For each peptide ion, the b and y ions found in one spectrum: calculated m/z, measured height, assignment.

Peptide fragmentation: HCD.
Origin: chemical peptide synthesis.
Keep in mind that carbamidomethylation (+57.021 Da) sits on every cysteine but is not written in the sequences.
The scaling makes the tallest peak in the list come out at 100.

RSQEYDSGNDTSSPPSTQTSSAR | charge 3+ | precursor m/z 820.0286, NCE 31
175.119	1	y1
244.140	1	b2
246.156	1	y2
333.188	2	y3
372.199	3	b3
420.220	3	y4
467.733	9	y9^2
501.242	7	b4
516.259	100	y10^2
519.218	1	b9^2
521.268	5	y5
559.775	4	y11^2
576.731	8	b10^2
627.255	8	b11^2
649.326	4	y6
664.305	7	b5
750.374	4	y7
779.332	13	b6
811.340	1	b15^2
837.406	6	y8
866.364	5	b7
923.385	4	b8
934.459	31	y9
1031.512	49	y10
1037.428	6	b9
1118.544	9	y11
1152.455	9	b10
1205.576	7	y12
1253.503	4	b11
1340.535	4	b12
1427.567	14	b13

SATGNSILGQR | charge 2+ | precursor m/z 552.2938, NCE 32
159.076	50	b2
175.119	15	y1
260.124	13	b3
303.178	5	y2
317.146	2	b4
337.203	1	y6^2
360.199	73	y3
394.225	1	y7^2
422.735	1	y8^2
431.188	3	b5
473.283	100	y4
508.778	1	y10^2
518.221	3	b6
586.367	43	y5
631.305	1	b7
673.399	62	y6
744.389	1	b8
787.442	37	y7
844.464	74	y8
945.511	44	y9
1016.548	1	y10

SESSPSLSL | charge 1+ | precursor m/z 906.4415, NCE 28
217.082	6	b2
219.134	3	y2
304.114	3	b3
332.218	4	y3
391.146	5	b4
419.250	2	y4
488.199	3	b5
516.303	100	y5
575.231	7	b6
603.335	11	y6
688.315	14	b7
690.367	3	y7
775.347	7	b8

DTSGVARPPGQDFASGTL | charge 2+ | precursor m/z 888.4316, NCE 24
132.102	2	y1
217.082	4	b2
233.150	14	y2
290.171	5	y3
361.135	8	b4
377.203	8	y4
448.240	8	y5
460.204	15	b5
531.241	10	b6
591.281	2	b12^2
595.309	3	y6
664.815	10	b13^2
687.342	100	b7
700.334	23	b14^2
710.336	1	y7
736.878	2	y15^2
743.850	16	b15^2
772.360	9	b16^2
780.394	4	y16^2
784.395	3	b8
822.884	36	b17^2
938.469	2	b10
992.468	2	y10
1066.528	9	b11
1089.521	50	y11
1181.555	8	b12
1245.622	9	y12
1316.659	11	y13
1328.623	9	b13
1399.660	15	b14
1486.692	3	b15
1543.714	1	b16

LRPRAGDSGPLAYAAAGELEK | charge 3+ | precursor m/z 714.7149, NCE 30
147.113	56	y1
270.192	12	b2
276.155	25	y2
383.720	71	b7^2
389.239	19	y3
427.236	6	b8^2
455.746	8	b9^2
518.282	6	y4
575.304	12	y5
596.333	14	b12^2
646.341	9	y6
677.865	18	b13^2
688.856	6	y14^2
713.383	32	b14^2
717.378	13	y7
748.902	29	b15^2
766.432	13	b7
784.421	27	b16^2
788.415	15	y8
812.931	23	b17^2
877.453	100	b18^2
933.995	28	b19^2
936.976	19	y19^2
951.478	11	y9
998.516	69	b20^2
1022.515	9	y10
1376.706	17	y14

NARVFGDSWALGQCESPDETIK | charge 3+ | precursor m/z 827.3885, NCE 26
147.113	15	y1
186.087	9	b2
260.197	5	y2
351.687	3	y6^2
361.245	8	y3
441.257	6	b4
490.287	6	y4
517.246	19	b9^2
539.740	16	y9^2
552.765	45	b10^2
588.325	6	b5
603.769	7	y10^2
609.307	11	b11^2
632.280	7	y11^2
637.817	7	b12^2
688.822	24	y12^2
702.367	46	y6
724.340	7	y13^2
760.374	18	b7
781.862	11	b14^2
789.399	64	y7
847.406	28	b8
918.441	44	y8
1033.485	30	b9
1078.472	73	y9
1104.522	100	b10
1206.531	16	y10
1217.606	50	b11
1263.552	83	y11
1274.628	22	b12
1376.636	23	y12
1402.686	15	b13
1447.673	5	y13